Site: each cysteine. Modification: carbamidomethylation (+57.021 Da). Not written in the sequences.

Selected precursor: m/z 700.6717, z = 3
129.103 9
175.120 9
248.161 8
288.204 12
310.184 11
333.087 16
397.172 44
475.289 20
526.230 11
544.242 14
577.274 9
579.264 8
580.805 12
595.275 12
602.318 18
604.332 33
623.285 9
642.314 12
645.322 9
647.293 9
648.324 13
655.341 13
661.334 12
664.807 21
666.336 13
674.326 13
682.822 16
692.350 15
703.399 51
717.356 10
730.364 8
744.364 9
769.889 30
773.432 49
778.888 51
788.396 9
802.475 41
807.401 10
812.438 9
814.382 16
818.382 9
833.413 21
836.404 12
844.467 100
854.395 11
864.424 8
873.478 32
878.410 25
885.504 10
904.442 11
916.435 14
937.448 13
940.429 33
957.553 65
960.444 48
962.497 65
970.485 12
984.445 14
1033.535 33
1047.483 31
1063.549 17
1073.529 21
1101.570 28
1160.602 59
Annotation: 248.161 = y_2 +TK, 475.289 = y_5 +GAV, 604.332 = y_6 +E, 703.399 = y_7 +V, 802.475 = y_8 +V, 962.497 = y_9 +C, 1063.549 = y_10 +T, 1160.602 = y_11 +P, 580.805 = y_11++, 730.364 = y_14++ +PSD, 778.888 = y_15++ +P, 544.242 = b_6, 129.103 = y_1-H2O, 769.889 = y_15-H2O++, 526.230 = b_6-H2O, 623.285 = b_7-H2O, 397.172 = int PPSD, 595.275 = int PPSDPT
Proposed sequence: AQGGETPPSDPTCVVEGAVTK
How sure: 0.99
Modifications: only the fixed ones
Formula: C87H142N24O34S
Calculated mass: 2098.9841 Da
Precursor error: +4.4 ppm
Taxon: Toxoplasma gondii
Precursor neutral mass: 2098.993 Da
Stretches of unproven order: A1-T6, P8-D10, G17-V19, T20-K21

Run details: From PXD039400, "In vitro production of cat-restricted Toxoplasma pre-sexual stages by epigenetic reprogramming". Organisms in this study: Homo sapiens and Toxoplasma gondii RH. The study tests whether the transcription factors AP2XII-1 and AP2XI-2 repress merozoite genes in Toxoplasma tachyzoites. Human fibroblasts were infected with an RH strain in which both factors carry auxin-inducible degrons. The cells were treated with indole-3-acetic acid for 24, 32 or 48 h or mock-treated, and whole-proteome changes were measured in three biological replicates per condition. Conditions of this sample: strain: RH AP2XII-1 mAID / AP2XI-2 mAID; material: infected human foreskin fibroblast cells; genotype: AP2XII-1 and AP2XI-2 conditional double knockdown (auxin-inducible degron); treatment: indole-3-acetic acid (AP2 depletion); time: 48 h; medium: DMEM with 10% fetal bovine serum. Proteolysis: trypsin. Recorded on Q Exactive HF.